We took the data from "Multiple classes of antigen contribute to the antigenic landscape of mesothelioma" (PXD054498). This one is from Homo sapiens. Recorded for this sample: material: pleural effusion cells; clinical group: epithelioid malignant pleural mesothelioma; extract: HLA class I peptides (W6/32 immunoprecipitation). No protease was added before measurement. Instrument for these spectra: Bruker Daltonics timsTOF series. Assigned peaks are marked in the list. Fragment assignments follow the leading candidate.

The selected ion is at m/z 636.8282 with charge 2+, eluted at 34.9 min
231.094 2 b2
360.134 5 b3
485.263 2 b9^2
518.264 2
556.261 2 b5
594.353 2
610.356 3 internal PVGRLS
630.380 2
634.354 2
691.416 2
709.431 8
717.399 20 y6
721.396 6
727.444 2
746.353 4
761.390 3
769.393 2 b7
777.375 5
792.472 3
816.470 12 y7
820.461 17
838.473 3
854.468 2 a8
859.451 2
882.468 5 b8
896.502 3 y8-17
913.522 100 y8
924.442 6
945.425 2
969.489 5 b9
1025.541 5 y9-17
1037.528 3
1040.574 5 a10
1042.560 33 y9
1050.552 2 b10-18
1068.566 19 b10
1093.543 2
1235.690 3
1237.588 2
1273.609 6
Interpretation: TEEPVGRLSVW
Match probability: 99%
Modified residues: none; Molecular formula: C57H89N15O18; Precursor mass error: -7.2 ppm; Share of listed intensity explained: 73%; Backbone bonds with an ion: 8 of 10; Protein match: Tectonin beta-propeller repeat-containing protein 1 (TECPR1, Q7Z6L1); Position in protein: 202-212; Neutral mass: 1271.642 Da; Order not fixed by the main ion series: T1-E2, G6-R7